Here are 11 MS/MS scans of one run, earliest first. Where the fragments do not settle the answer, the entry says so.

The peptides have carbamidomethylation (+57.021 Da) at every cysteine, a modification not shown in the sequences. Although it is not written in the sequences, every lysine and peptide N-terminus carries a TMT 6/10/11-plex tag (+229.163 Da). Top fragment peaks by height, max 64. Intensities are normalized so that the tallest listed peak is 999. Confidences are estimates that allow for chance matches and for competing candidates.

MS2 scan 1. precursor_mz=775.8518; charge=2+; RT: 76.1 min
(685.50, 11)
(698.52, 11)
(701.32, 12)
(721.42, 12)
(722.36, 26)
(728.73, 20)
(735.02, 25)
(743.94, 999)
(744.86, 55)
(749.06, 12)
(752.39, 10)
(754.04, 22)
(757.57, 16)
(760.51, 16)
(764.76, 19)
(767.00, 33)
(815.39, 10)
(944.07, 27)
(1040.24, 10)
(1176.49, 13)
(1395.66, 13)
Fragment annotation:
ion	m/z
parent-H2O²⁺	767.00
b8	1176.49
Match: SCM[Oxidation]CTAGYSLR
Match probability: 0.60

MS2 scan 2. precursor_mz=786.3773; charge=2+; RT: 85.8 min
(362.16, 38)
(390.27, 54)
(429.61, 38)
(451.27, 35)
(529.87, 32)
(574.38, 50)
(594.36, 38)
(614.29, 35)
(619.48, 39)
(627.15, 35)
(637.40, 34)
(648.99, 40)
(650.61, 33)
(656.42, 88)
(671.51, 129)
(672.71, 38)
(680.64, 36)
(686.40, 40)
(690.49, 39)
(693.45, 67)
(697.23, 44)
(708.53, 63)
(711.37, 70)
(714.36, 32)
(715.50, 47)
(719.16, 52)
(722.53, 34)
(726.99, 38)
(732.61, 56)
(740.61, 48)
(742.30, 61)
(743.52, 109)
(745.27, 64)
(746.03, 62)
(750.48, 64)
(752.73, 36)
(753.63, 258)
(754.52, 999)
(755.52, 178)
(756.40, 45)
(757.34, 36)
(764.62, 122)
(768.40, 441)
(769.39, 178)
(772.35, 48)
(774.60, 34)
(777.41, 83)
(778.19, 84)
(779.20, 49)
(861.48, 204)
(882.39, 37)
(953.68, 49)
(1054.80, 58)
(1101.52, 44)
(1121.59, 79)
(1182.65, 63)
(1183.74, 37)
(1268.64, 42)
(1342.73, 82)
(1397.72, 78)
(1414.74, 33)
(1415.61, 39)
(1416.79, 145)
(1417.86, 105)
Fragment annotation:
ion	m/z
b1	390.27
y3	451.27
y4	614.29
b3	619.48
b4	690.49
y5-H2O	693.45
y5	711.37
parent-H2O²⁺	777.41
parent-NH3²⁺	778.19
b6	861.48
y7	882.39
b8	1121.59
y10	1182.65
y10 13C	1183.74
b9	1268.64
b10	1397.72
Match: CQTAGNPYFER
Match probability: 0.99
Modified residues: only the fixed ones
Chemical formula: C65[13C]4H103N18[15N]O21S
Share of listed intensity explained: 19%

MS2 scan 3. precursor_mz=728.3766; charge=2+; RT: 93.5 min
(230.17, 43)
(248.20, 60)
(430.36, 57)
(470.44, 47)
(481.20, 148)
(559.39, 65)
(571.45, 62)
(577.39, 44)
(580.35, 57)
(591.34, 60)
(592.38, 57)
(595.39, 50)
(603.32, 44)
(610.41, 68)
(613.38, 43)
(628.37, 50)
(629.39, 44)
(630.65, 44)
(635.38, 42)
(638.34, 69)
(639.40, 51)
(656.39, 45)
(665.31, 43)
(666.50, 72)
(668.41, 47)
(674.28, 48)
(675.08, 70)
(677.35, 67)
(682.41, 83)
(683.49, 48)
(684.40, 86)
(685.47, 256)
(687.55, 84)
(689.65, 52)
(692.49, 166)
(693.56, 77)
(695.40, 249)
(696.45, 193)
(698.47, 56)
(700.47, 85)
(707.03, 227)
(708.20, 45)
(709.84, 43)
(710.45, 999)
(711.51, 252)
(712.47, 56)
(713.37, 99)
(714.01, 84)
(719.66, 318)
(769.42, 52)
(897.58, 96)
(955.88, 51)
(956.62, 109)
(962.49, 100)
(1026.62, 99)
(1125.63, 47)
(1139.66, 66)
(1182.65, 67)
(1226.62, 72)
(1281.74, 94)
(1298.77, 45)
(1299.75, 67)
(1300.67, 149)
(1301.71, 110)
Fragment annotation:
ion	m/z
b2	430.36
b3	559.39
y6	682.41
y6 13C	683.49
b4	687.55
parent-H2O²⁺	719.66
y7	769.42
y8	897.58
b7	962.49
y9	1026.62
b8	1125.63
y10	1139.66
b9	1182.65
b10	1281.74
Match: SIEQSGMYGVR
Match probability: 0.90
Modified residues: only the fixed ones
Chemical formula: C59[13C]4H103N16[15N]O20S
Share of listed intensity explained: 20%

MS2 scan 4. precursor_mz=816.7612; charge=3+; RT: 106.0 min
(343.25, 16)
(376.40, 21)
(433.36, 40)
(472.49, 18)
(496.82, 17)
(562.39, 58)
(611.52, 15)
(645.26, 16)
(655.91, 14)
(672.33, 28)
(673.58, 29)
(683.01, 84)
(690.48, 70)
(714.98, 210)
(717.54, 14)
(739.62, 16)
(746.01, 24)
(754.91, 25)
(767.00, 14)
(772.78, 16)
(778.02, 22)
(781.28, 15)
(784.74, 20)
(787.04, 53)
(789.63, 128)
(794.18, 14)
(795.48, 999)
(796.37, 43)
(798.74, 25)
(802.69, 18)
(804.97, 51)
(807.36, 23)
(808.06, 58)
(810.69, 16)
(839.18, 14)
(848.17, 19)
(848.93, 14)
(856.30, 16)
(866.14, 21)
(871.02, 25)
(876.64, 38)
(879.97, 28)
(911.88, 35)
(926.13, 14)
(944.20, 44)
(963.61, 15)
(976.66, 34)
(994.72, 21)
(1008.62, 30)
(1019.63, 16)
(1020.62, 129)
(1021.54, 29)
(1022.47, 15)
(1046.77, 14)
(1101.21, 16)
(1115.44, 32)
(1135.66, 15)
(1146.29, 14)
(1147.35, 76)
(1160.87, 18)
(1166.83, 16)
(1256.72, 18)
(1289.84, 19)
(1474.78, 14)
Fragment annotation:
ion	m/z
y1	376.40
y2	433.36
y3	562.39
y4	690.48
b8²⁺	714.98
b10-H2O²⁺	778.02
b10²⁺	787.04
y13-H2O²⁺	866.14
b11-H2O²⁺	871.02
y5	876.64
b11²⁺	879.97
b12²⁺	944.20
b13²⁺	1008.62
y7	1020.62
y7 13C	1021.54
y8	1135.66
Match: LKEYSSM[Oxidation]DGSWQEGK
Match probability: 0.99
Modified residues: oxidation on M7
Chemical formula: C99[13C]12H173N22[15N]3O34S
Share of listed intensity explained: 27%

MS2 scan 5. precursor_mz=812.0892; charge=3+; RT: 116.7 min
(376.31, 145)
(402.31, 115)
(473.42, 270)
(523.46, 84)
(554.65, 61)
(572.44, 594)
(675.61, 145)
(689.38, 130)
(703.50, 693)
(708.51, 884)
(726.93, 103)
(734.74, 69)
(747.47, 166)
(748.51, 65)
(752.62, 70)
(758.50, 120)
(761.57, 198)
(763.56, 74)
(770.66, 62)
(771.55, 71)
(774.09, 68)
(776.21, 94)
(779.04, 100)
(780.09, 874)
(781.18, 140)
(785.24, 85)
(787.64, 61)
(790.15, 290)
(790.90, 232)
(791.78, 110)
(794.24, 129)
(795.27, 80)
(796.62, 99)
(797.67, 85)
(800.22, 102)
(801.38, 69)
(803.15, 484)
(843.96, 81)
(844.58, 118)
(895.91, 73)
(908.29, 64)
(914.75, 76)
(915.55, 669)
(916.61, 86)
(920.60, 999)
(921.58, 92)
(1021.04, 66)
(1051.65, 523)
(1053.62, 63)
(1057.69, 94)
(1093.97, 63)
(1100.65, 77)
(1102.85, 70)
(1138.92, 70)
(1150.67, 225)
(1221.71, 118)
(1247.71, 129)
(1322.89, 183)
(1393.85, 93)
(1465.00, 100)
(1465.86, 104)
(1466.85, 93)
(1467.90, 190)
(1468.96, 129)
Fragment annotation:
ion	m/z
y1	376.31
b8²⁺	689.38
b5	747.47
b11²⁺	843.96
y10²⁺	844.58
b12²⁺	908.29
b14-H2O²⁺	1021.04
y7	1057.69
Match: DAESDKLCPPDEGWK
Match probability: 0.90
Modified residues: only the fixed ones
Chemical formula: C98[13C]12H171N22[15N]3O34S
Share of listed intensity explained: 7%

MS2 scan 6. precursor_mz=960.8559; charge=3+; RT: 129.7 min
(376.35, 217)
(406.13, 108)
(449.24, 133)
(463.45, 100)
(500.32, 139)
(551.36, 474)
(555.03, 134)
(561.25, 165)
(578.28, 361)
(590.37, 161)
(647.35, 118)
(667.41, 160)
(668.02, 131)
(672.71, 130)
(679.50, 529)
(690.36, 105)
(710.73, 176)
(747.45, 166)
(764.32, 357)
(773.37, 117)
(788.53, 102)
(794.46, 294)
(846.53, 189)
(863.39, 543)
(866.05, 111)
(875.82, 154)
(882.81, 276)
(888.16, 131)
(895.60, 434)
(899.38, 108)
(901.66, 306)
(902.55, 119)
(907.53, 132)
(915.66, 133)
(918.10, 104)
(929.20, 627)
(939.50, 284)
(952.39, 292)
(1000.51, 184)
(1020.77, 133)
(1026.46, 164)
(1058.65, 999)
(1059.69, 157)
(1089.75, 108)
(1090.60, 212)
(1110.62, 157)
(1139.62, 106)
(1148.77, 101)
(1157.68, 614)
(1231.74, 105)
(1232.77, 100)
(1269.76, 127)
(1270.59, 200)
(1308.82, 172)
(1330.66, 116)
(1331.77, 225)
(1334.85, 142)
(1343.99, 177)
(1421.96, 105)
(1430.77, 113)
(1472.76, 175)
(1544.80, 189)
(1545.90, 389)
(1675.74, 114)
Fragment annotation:
ion	m/z
y11²⁺	555.03
y13²⁺	667.41
b5-NH3	794.46
y19²⁺	1000.51
y11-H2O	1090.60
b20-H2O²⁺	1139.62
b20²⁺	1148.77
Match: NQELPAPAQQLQPQPAAVQGLEPAR
Match probability: 0.60

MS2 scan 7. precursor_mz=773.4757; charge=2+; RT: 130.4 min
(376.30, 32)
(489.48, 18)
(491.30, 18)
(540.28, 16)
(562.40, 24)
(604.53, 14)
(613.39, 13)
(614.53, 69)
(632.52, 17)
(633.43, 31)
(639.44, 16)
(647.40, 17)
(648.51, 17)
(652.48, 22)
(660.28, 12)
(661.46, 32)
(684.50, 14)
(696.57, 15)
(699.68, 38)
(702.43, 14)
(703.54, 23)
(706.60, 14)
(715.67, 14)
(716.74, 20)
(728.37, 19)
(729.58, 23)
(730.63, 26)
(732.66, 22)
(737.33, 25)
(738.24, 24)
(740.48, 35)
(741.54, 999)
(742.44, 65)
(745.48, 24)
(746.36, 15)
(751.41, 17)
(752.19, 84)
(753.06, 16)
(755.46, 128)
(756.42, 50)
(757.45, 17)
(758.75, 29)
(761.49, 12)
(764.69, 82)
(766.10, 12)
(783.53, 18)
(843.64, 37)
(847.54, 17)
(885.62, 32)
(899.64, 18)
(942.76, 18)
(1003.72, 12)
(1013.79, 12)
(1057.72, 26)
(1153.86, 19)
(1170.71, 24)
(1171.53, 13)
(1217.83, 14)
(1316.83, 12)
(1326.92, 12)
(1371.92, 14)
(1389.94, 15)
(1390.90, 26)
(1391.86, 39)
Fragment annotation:
ion	m/z
y1	376.30
y4	699.68
b5	703.54
a6	732.66
parent-H2O²⁺	764.69
y6	843.64
b9	1057.72
b10	1170.71
b10 13C	1171.53
Match: VGM[Oxidation]AVGSPLLK
Match probability: 0.90
Modified residues: oxidation on M3
Chemical formula: C64[13C]8H126N14[15N]2O18S
Share of listed intensity explained: 11%

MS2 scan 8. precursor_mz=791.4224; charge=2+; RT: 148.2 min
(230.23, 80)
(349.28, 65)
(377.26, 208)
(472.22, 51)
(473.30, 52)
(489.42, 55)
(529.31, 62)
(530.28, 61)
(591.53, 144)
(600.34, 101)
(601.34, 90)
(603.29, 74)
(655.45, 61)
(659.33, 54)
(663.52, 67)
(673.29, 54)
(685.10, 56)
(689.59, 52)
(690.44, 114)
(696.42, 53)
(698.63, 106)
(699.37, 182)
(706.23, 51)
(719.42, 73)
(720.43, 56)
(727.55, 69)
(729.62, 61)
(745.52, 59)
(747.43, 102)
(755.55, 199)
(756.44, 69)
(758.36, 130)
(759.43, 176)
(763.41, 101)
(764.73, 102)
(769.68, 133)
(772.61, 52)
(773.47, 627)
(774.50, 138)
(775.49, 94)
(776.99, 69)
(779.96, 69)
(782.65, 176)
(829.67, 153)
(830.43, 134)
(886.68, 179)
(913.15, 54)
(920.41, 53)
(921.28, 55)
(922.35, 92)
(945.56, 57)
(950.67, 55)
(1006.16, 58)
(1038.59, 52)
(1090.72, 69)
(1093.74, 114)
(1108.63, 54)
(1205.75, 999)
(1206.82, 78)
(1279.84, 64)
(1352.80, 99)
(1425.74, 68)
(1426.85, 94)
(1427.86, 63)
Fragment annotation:
ion	m/z
a1	349.28
b1	377.26
y3-NH3	472.22
y3	489.42
b4	659.33
b5-NH3	729.62
parent-H2O²⁺	782.65
y9-H2O	1090.72
b8	1093.74
y9	1108.63
y10	1205.75
y10 13C	1206.82
b9	1279.84
Match: FPGQSSFLWQR
Match probability: 0.95
Modified residues: only the fixed ones
Chemical formula: C72[13C]4H109N18[15N]O18
Share of listed intensity explained: 29%

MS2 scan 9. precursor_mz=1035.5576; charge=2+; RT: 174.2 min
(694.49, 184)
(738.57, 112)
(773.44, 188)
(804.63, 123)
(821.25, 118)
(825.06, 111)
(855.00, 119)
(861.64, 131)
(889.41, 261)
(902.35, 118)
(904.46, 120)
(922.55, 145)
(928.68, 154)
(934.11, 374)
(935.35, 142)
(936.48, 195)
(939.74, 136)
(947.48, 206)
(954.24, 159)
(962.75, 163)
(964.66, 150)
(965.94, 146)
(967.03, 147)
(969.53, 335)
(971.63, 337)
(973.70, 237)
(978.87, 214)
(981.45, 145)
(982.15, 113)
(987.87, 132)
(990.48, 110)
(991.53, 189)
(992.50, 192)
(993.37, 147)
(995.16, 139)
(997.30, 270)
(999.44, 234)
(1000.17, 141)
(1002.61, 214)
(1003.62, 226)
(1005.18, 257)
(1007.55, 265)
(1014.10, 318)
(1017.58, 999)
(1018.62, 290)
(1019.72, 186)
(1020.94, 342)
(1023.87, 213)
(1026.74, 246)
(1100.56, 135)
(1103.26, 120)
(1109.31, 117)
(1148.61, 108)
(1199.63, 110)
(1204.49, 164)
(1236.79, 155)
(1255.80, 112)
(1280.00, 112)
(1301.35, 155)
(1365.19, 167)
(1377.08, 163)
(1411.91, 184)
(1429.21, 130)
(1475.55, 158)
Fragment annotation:
ion	m/z
y5	694.49
y7	922.55
b7-H2O	1017.58
b7-H2O 13C	1018.62
parent-H2O²⁺	1026.74
b8	1148.61
y11	1411.91
Match: TTQVTQFILDNYIER
Match probability: 0.60

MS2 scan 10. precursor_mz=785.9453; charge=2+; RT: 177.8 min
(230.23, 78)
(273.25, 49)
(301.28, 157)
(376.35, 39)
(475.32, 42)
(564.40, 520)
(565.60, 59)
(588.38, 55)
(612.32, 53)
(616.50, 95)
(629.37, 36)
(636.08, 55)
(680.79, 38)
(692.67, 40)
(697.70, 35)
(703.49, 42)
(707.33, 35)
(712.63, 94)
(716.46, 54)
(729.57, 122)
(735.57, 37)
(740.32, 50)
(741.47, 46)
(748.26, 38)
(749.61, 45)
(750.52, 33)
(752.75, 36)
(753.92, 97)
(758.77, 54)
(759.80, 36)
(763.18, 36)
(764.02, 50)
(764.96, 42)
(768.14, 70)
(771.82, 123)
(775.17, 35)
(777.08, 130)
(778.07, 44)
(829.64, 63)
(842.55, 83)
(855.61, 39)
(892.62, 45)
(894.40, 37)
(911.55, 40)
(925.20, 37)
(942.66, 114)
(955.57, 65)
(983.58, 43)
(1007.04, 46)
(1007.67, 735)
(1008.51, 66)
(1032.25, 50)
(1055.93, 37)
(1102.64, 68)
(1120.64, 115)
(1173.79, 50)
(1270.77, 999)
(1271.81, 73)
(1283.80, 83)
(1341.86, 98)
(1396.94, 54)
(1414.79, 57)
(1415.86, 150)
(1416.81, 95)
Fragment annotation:
ion	m/z
a1	273.25
b1	301.28
y4	564.40
a4	588.38
b4	616.50
y10²⁺	636.08
b5	729.57
parent-H2O²⁺	777.08
y6	842.55
b6	892.62
y7	955.57
b7	1007.67
b7 13C	1008.51
b8	1120.64
y9	1173.79
y10	1270.77
y10 13C	1271.81
b9	1283.80
b10	1396.94
Match: APAFLYDIYLR
Match probability: 0.99
Modified residues: only the fixed ones
Chemical formula: C74[13C]4H116N15[15N]O18
Share of listed intensity explained: 59%

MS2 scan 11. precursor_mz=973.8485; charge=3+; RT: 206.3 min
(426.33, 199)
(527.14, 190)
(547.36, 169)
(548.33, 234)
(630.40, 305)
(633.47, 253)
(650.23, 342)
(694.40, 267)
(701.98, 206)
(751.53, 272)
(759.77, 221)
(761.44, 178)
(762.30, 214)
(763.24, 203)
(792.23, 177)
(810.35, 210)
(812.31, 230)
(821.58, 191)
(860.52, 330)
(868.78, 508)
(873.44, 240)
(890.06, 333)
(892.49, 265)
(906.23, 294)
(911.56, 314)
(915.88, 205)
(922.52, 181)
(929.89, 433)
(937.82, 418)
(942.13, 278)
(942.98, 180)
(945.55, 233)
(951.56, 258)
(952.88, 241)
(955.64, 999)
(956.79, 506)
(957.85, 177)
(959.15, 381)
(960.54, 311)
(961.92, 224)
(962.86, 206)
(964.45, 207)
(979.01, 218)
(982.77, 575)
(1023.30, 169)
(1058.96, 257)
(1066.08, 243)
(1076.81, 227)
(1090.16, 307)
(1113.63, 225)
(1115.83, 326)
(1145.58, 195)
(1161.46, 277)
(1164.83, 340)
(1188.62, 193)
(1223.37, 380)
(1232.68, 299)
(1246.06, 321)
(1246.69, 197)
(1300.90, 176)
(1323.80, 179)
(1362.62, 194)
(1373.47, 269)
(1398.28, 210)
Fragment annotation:
ion	m/z
y6	630.40
b15²⁺	873.44
y8 or y16²⁺	892.49
b7	911.56
b16²⁺	922.52
y9-H2O	945.55
b17²⁺	979.01
b8	982.77
y10	1076.81
y21²⁺	1090.16
b20²⁺	1145.58
y24²⁺	1246.69
b24²⁺	1323.80
b25²⁺	1373.47
Match: VVELAGLAPGPFCGM[Oxidation]VLADFGAEVVR
Match probability: 0.90
Modified residues: oxidation on M15
Chemical formula: C129[13C]4H212N31[15N]O37S2
Share of listed intensity explained: 21%

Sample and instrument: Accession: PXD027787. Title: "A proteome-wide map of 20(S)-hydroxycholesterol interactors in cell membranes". The sample is from Mus musculus. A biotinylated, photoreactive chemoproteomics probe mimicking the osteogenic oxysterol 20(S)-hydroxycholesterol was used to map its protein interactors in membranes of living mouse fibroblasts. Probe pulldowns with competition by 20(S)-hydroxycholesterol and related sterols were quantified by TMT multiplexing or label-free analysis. Sample details: strain: NIH3T3; material: cell lysate; extract: biotinylated 20(S)-hydroxycholesterol probe pulldown; method: TMT10plex labelling, real-time search. Protein cleavage by trypsin. Acquired with CID fragmentation. MS2 resolution: low (0.5 m/z tolerance).